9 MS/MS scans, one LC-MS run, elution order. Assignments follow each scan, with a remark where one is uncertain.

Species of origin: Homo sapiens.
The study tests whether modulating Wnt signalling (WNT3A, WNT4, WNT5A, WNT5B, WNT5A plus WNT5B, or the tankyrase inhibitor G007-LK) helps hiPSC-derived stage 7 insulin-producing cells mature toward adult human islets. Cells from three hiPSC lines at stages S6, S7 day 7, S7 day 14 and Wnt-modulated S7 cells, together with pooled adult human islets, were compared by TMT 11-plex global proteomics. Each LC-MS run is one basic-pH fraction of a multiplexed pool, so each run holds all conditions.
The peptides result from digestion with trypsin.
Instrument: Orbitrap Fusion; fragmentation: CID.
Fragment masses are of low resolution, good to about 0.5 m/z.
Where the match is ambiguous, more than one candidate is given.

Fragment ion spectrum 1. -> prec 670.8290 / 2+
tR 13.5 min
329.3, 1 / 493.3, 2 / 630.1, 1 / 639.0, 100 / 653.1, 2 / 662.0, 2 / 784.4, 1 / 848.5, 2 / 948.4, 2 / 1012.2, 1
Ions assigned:
y_4: 493.3
b_6: 848.5
p-H2O++: 662.0
b_1: 329.3
Hits: {"[TMT6plex]-VAM[Oxidation]TAEAC[Carbamidomethyl]SR": "60%"}
Observed mass: 1339.643 Da

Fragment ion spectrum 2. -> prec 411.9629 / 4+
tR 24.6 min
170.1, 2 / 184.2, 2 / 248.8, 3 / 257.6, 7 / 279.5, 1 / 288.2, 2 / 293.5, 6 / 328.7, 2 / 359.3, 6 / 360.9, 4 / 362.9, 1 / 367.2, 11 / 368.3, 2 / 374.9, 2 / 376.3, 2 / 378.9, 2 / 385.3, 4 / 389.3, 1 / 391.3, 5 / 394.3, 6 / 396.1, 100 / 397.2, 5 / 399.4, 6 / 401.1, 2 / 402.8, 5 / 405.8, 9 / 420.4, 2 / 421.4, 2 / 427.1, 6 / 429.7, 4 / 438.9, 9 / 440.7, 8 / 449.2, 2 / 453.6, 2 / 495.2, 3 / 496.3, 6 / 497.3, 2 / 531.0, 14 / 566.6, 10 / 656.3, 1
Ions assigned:
y_8++: 531.0
b_1: 367.2
y_9++ or b_7-H2O++: 566.6
b_5++: 438.9
y_3: 359.3
y_6++: 385.3
b_6++: 495.2
b_1 M+1: 368.3
Hits: {"[TMT6plex]-HM[Oxidation]AYQLC[Carbamidomethyl]HALR": "99%"}
Bonds covered: 5 of 10
Organism: Homo sapiens
Observed mass: 1643.822 Da
Order not fixed by the main ion series: M2-A3, Y4-Q5, C7-H8, A9-R11

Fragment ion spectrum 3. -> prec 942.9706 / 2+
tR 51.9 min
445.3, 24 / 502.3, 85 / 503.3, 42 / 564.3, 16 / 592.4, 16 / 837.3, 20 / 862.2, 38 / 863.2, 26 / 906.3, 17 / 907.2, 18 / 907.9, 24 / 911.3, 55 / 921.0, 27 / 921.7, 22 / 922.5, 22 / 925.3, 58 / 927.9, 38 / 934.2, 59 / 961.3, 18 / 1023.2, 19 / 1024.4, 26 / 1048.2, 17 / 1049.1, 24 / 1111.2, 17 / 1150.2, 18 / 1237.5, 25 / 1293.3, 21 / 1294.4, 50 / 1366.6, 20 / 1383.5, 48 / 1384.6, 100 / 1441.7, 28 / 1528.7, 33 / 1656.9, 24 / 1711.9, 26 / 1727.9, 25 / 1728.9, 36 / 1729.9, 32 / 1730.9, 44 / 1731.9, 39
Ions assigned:
y_4: 502.3
p-H2O++: 934.2
b_13: 1383.5
y_8: 862.2
y_8 M+1: 863.2
b_3: 445.3
y_13: 1293.3
b_7: 837.3
b_9: 1023.2
y_9: 961.3
y_10: 1048.2
b_8-H2O: 906.3
a_4: 564.3
b_4: 592.4
Hits: {"[TMT6plex]-GASFGSTSVSGSEPVMR": "90%"}
Bonds covered: 6 of 16
Organism: Homo sapiens
Observed mass: 1883.927 Da
Order not fixed by the main ion series: G1-S3, G5-T7, S10-E13, P14-R17

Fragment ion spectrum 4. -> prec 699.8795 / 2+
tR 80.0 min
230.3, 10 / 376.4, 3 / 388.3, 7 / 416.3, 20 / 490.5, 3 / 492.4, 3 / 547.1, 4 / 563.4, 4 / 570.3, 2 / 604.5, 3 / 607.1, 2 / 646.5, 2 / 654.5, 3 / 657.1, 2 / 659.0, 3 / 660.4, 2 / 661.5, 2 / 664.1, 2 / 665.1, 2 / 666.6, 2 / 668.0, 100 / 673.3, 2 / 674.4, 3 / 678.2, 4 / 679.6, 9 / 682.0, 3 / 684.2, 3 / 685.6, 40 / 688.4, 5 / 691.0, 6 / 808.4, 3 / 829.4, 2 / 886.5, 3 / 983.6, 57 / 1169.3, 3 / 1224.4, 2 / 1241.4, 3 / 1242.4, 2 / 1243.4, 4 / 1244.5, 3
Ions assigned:
y_9: 983.6
b_1: 416.3
a_1: 388.3
p-H2O++: 691.0
y_8: 886.5
y_9++: 492.4
y_7: 829.4
b_3: 570.3
Hits: {"[TMT6plex]-WPGPC[Carbamidomethyl]ANLVR": "90%"}
Bonds covered: 3 of 9
Organism: Homo sapiens
Observed mass: 1397.744 Da
Order not fixed by the main ion series: P4-R10

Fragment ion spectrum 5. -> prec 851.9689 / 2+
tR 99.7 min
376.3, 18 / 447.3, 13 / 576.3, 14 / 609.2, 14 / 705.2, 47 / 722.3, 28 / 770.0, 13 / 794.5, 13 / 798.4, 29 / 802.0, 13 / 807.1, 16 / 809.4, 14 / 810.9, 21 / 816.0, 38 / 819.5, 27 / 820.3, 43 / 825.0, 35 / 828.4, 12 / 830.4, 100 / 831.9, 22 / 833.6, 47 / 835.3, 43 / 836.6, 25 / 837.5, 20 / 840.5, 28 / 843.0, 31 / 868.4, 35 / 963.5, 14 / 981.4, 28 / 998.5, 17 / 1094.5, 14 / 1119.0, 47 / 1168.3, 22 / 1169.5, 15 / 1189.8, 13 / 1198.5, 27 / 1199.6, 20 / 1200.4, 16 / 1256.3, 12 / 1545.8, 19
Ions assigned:
y_4: 705.2
b_5: 835.3
y_5: 868.4
p-H2O++: 843.0
b_4: 722.3
y_6: 981.4
y_1: 376.3
b_6: 998.5
y_3: 576.3
y_6-H2O: 963.5
y_7: 1094.5
b_3: 609.2
y_2: 447.3
b_8: 1256.3
Hits: {"[TMT6plex]-DYTLLYEEAK[TMT6plex]": "99%"}
Bonds covered: 7 of 9
Organism: Homo sapiens
Observed mass: 1701.923 Da
Order not fixed by the main ion series: D1-T3

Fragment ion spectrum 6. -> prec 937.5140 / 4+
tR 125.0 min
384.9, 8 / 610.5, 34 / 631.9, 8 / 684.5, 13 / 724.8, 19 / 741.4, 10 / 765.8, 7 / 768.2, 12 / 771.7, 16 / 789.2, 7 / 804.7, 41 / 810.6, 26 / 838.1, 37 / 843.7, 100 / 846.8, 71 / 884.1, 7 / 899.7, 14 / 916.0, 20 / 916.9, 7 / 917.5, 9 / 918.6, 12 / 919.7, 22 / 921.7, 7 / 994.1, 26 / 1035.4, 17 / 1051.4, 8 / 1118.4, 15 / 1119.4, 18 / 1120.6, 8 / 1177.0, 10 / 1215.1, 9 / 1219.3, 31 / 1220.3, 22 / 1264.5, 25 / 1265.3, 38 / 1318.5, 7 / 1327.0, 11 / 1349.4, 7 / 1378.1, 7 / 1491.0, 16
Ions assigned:
b_20+++: 843.7
b_11++: 838.1
y_12++: 610.5
y_12: 1219.3
y_9 or b_25+++: 994.1
b_19+++: 810.6
b_20++: 1264.5
y_12 M+1: 1220.3
b_22+++: 899.7
b_8++: 684.5
y_7: 768.2
b_23+++: 918.6
b_19++: 1215.1
y_10: 1051.4
y_7++: 384.9
y_13: 1318.5
Hits: {"[TMT6plex]-K[TMT6plex]HISPAFQPPLPPTDGSTVVPAGPEPPPQSSR": "90%"}
Bonds covered: 7 of 31
Organism: Homo sapiens
Observed mass: 3746.027 Da
Order not fixed by the main ion series: K1-Q8, P9-L11, P12-V19, P21-A22, P24-E25, P26-R32

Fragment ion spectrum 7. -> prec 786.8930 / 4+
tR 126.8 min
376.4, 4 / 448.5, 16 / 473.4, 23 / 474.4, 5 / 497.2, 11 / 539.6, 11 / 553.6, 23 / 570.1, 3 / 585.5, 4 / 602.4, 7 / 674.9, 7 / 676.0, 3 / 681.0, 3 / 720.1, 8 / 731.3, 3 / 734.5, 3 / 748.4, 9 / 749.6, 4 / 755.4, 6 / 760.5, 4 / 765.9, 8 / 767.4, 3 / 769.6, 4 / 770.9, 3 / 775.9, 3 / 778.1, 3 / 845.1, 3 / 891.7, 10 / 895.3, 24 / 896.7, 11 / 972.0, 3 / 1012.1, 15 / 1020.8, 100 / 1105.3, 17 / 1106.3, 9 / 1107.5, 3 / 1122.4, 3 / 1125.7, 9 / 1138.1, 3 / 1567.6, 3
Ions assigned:
y_17++: 1020.8
b_5: 895.3
b_7++: 553.6
y_2: 473.4
b_7: 1105.3
b_5++: 448.5
y_19++: 1125.7
b_4: 748.4
b_7 M+1: 1106.3
y_3: 602.4
y_2 M+1: 474.4
b_4 M+1: 749.6
b_3: 585.5
y_1: 376.4
y_16++: 972.0
y_4: 731.3
Hits: {"[TMT6plex]-LLEYM[Oxidation]PLPPEEAENGENAGNEEPK[TMT6plex]": "90%"}
Bonds covered: 9 of 23
Organism: Homo sapiens
Observed mass: 3143.543 Da
Order not fixed by the main ion series: L1-E3, P6-L7, P9-N20

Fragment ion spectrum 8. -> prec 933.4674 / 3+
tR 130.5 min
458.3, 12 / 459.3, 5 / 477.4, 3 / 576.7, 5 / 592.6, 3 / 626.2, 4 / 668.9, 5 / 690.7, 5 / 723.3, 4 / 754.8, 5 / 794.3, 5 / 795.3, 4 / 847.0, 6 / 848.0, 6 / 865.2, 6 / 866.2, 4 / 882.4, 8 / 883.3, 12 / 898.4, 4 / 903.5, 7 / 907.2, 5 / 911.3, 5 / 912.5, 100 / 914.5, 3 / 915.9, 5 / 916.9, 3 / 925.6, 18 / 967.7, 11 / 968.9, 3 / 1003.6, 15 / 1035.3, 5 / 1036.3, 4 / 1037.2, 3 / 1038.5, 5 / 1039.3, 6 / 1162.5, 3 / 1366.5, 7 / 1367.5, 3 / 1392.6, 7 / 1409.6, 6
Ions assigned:
y_16++: 925.6
b_15++: 967.7
b_13++: 882.4
y_6: 865.2
y_5: 794.3
b_17++: 1038.5
y_8: 1035.3
y_6 M+1: 866.2
y_4: 723.3
Hits: {"[TMT6plex]-C[Carbamidomethyl]FFHQMAVEQGQAGLAAMDTK[TMT6plex]": "99%"}
Bonds covered: 5 of 20
Organism: Homo sapiens
Observed mass: 2797.380 Da
Order not fixed by the main ion series: C1-Q5, M6-A13, G14-L15, M18-K21

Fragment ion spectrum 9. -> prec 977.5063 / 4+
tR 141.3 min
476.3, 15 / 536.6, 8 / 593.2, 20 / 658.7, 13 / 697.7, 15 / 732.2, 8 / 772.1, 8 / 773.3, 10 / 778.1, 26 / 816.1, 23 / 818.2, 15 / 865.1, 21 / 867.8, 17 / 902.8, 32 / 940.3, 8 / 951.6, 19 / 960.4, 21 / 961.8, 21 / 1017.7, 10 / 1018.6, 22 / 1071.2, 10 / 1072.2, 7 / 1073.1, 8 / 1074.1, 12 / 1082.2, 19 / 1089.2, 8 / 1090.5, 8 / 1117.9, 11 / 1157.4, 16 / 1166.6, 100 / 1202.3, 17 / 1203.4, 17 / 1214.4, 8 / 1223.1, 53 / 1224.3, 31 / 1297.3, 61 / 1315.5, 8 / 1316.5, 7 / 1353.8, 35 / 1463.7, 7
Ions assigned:
y_18++: 1223.1
y_20+++: 902.8
y_17+++: 778.1
y_18+++: 816.1
y_19+++: 865.1
y_15++: 1082.2
y_11++: 867.8
y_17-H2O++: 1157.4
b_2: 476.3
y_8++: 697.7
y_10++: 818.2
y_16++: 1117.9
b_5: 773.3
b_10: 1315.5
y_21+++: 940.3
y_15-H2O++: 1073.1
b_10 M+1: 1316.5
Hits: {"[TMT6plex]-FVPAENDSILM[Oxidation]NPAQDGEVQLSQNDDK[TMT6plex]TK[TMT6plex]": "99%"}
Bonds covered: 12 of 28
Organism: Homo sapiens
Observed mass: 3905.996 Da
Order not fixed by the main ion series: F1-V2, P3-E5, N6-S8, Q15-E18, Q20-L21, S22-K29